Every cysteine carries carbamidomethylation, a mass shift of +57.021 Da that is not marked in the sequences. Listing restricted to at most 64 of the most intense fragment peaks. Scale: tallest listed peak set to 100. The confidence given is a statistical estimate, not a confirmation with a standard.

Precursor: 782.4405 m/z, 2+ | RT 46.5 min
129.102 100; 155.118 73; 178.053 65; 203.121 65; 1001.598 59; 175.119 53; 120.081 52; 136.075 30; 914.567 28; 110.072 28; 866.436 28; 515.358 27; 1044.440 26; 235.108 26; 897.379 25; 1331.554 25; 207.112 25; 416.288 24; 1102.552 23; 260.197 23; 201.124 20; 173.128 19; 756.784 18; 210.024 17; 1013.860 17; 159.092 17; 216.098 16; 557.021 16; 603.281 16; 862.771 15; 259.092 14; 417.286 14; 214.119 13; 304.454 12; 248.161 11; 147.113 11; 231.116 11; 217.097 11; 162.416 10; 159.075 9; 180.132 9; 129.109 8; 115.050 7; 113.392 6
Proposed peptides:
- FSISQSTAQVVGVLK | 99%
Elemental formula: C70H118N18O22; Calculated monoisotopic mass: 1562.8668 Da; Error: -0.2 ppm; Matched intensity: 34%; Bonds covered: 7 of 14; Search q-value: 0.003; Source protein: F-actin-capping protein subunit alpha (LOC106566046, A0A1S3LEE2); Protein positions: 179-193; Species: Salmo salar; Order not fixed by the main ion series: F1-S2, I3-Q5, T7-V10, G12-V13
Ions assigned: y_1 = 147.113 | y_2 = 260.197 | y_4 = 416.288 | y_5 = 515.358 | y_9 = 914.567 | y_10 = 1001.598 | b_2 = 235.108 | y_1-H2O = 129.102 | b_2-H2O = 217.097 | a_2 = 207.112 | immonium F = 120.081

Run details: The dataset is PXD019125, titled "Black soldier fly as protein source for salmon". organism=Salmo salar. The study tested how diets with graded levels of black soldier fly larvae meal or paste, replacing part of the protein of a fishmeal and plant protein control diet, affect gut health, immune response and the skin mucus proteome of pre-smolt Atlantic salmon. Seven diets (two controls, three larvae meal levels, two larvae paste levels) were fed to triplicate tanks for seven weeks, and skin mucus from three fish per diet was analysed by label-free proteomics. Recorded for this sample: material: skin mucus; time: 7 weeks of feeding. Peptides were generated by digestion with trypsin. Instrument: Q Exactive (fragmentation by HCD).